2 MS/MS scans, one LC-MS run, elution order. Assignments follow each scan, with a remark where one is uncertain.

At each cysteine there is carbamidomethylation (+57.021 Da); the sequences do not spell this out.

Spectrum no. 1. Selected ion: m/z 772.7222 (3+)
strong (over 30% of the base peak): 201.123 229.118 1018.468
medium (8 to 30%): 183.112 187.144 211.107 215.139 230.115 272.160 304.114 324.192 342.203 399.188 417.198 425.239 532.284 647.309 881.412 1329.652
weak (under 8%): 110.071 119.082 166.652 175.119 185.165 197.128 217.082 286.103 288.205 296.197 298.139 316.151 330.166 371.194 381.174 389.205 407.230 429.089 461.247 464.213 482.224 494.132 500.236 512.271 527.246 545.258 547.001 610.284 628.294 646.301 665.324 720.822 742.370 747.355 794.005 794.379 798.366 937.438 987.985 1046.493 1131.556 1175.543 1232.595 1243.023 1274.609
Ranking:
#1 EVITN[+0.9840]SITQPTLHSFDAAQSR - about even, 60%
#2 EVITNSITQ[+0.9840]PTLHSFDAAQSR - less likely, 35%
From protein: Regulator of G-protein signaling 18 (RGS18, Q9NS28)
Labelled peaks for the leading candidate: 110.071 immonium H, 175.119 y1, 187.144 internal IT-28, 197.128 internal IT-18, 201.123 a2, 211.107 b2-18, 215.139 internal IT, 217.082 internal TN[+0.9840], 229.118 b2, 230.115 internal TQ, 286.103 internal TN[+0.9840]S-18, 298.139 internal N[+0.9840]SI-18, 304.114 internal TN[+0.9840]S, 316.151 internal N[+0.9840]SI, 324.192 b3-18, 330.166 internal ITN[+0.9840], 342.203 b3, 417.198 internal ITN[+0.9840]S, 425.239 b4-18, 461.247 y4, 532.284 y5, 647.309 y6, 665.324 y12^2, 794.379 y7, 881.412 y8, 987.985 y18^2, 1018.468 y9, 1131.556 y10, 1232.595 y11, 1329.652 y12

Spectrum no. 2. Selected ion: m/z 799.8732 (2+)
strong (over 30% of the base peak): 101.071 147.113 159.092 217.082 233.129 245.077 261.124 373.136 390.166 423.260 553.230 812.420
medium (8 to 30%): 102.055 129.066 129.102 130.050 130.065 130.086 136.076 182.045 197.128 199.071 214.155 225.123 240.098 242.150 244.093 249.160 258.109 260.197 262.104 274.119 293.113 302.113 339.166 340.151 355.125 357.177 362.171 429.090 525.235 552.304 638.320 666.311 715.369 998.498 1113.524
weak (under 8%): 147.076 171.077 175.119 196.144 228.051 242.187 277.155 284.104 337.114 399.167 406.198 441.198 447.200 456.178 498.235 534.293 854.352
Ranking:
#1 N[+0.9840]EQLDWPYEYLK - almost certain, 98%
PTMs: deamidation on N1 | Calculated mass: 1597.7300 Da | Error: +1.1 ppm | Matched intensity: 80% | From protein: Polyunsaturated fatty acid lipoxygenase ALOX12 (ALOX12, P18054)
Labelled peaks: 101.071 immonium Q, 102.055 immonium E, 129.102 y1-18, 130.086 y1-17, 136.076 immonium Y, 147.113 y1, 159.092 immonium W, 214.155 internal QL-28, 217.082 a2, 228.051 b2-17, 233.129 internal PY-28, 240.098 internal EQ-18, 242.150 internal QL, 242.187 y2-18, 245.077 b2, 249.160 internal YL-28, 258.109 internal EQ, 260.197 y2, 261.124 internal PY, 274.119 internal DW-28, 277.155 internal YL, 293.113 internal YE, 302.113 internal DW, 355.125 b3-18, 357.177 internal QLD, 373.136 b3, 390.166 internal PYE, 399.167 internal DWP, 406.198 internal EYL, 423.260 y3, 447.200 internal WPY, 456.178 internal YEY, 534.293 y4-18, 552.304 y4, 553.230 internal PYEY, 666.311 internal PYEYL, 715.369 y5, 812.420 y6, 998.498 y7, 1113.524 y8

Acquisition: The biological source of the sample is Homo sapiens. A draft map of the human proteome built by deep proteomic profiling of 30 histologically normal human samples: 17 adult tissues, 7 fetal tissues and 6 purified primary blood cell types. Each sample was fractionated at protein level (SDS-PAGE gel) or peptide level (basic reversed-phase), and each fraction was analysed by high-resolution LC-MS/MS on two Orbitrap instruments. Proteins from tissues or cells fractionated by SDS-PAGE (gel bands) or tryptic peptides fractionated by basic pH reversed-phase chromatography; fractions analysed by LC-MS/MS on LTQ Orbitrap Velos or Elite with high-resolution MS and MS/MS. Experimental condition: clinical group: histologically normal; time: adult; material: platelets; extract: basic reversed-phase peptide fractionation; method: basic reversed-phase fractionation, LTQ Orbitrap Velos; fraction: 06. The digestion used trypsin. MS2 fragmentation method: HCD.